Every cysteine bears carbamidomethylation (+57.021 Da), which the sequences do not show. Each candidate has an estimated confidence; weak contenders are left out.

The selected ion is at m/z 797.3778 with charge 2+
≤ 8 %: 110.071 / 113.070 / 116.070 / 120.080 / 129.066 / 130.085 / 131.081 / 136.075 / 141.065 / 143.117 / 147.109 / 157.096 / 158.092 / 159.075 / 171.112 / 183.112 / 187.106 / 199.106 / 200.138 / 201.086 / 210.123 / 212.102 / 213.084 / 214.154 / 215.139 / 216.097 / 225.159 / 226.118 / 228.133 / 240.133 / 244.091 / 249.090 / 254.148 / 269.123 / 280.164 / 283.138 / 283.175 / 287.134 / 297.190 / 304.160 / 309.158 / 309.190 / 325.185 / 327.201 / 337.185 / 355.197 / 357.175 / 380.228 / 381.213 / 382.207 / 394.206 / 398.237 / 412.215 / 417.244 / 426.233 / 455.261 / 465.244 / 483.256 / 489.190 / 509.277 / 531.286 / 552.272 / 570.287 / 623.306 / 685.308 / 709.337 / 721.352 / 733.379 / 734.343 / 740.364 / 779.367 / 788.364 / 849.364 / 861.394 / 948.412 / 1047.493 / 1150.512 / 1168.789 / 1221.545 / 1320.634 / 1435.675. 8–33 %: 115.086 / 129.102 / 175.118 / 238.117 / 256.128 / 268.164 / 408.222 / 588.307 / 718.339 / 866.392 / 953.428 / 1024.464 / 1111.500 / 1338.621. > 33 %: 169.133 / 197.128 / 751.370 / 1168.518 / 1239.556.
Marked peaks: 175.118 [y1+]; 304.160 [y2+]; 417.244 [y3+]; 531.286 [y4+]; 588.307 [y5+]; 751.370 [y6+]; 866.392 [y7+]; 953.428 [y8+]; 1024.464 [y9+]; 1111.500 [y10+]; 1168.518 [y11+]; 1239.556 [y12+]; 1338.621 [y13+]; 1435.675 [y14+]; 718.339 [y14++]; 159.075 [b2+]; 256.128 [b3+]; 355.197 [b4+]; 426.233 [b5+]; 483.256 [b6+]; 570.287 [b7+]; 158.092 [y1-NH3+]; 287.134 [y2-NH3+]; 734.343 [y6-NH3+]; 849.364 [y7-NH3+]; 1150.512 [y11-H2O+]; 1221.545 [y12-H2O+]; 709.337 [y14-H2O++]; 141.065 [b2-H2O+]; 238.117 [b3-H2O+]; 337.185 [b4-H2O+]; 408.222 [b5-H2O+]; 465.244 [b6-H2O+]; 552.272 [b7-H2O+]; 623.306 [b8-H2O+]; 131.081 [a2+]; 228.133 [a3+]; 327.201 [a4+]; 398.237 [a5+]; 455.261 [a6+]; 788.364 [parent-H2O++]; 129.066 [internal AG]; 143.117 [internal VA-CO]; 169.133 [internal PV-CO]; 171.112 [internal VA]; 197.128 [internal PV]; 199.106 [internal TP]; 216.097 [internal AGS]; 268.164 [internal PVA]; 325.185 [internal PVAG]; 357.175 [internal NLE]; 412.215 [internal PVAGS]; 136.075 [immonium Y]
Match: GTPVAGSASDYGNLER (99%)
Molecular formula: C66H104N20O26; Theoretical neutral mass: 1592.7431 Da; Error: -1.3 ppm; Intensity explained: 88%; Organism: Phaeodactylum tricornutum; Order not shown by the fragments: G1-T2

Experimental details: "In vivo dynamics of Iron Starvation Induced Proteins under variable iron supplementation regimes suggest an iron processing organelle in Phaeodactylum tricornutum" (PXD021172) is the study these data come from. Organism(s): Phaeodactylum tricornutum. Experimental condition: material: cells. The proteins were cleaved with trypsin. Instrument used: Q Exactive Plus.